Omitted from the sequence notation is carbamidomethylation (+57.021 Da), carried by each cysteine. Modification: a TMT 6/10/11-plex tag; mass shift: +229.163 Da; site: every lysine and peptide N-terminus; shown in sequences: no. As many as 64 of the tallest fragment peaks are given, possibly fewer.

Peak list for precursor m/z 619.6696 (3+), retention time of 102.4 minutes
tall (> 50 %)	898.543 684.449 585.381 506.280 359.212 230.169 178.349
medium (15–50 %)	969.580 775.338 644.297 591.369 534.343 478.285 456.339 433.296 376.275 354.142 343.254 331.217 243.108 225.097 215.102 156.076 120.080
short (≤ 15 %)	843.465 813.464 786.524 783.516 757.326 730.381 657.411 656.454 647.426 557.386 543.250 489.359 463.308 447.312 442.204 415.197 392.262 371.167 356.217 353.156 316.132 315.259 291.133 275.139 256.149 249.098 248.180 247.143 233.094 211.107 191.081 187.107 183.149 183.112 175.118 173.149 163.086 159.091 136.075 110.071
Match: IIEVVDAIMTTAQSH
P(correct): 0.99
Molecular formula: C78[13C]4H138N19[15N]O26S
Monoisotopic mass: 1855.9916 Da
Precursor mass error: -2.5 ppm
Share of listed intensity explained: 50%
Assignments:
y1	156.076
y2	243.108
y3	371.167
y4	442.204
y5	543.250
y6	644.297
y7	775.338
b1	343.254
b2	456.339
b3	585.381
b4	684.449
b5	783.516
b6	898.543
b7	969.580
y2-18	225.097
y3-18	353.156
y3-17	354.142
y7-18	757.326
a1	315.259
a3	557.386
a4	656.454
int(VD-28)	187.107
int(VD)	215.102
int(MT)	233.094
H immonium	110.071
cleaved tag	230.169

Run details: Species in the dataset: Homo sapiens and Mus musculus. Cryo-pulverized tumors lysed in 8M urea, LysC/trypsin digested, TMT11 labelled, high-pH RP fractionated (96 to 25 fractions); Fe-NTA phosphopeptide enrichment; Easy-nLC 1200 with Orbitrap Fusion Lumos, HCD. Recorded for this sample: material: patient-derived xenograft tumor; clinical group: ER-positive breast cancer; fraction: 04. For digestion, trypsin was used. Peptide fragmentation: HCD.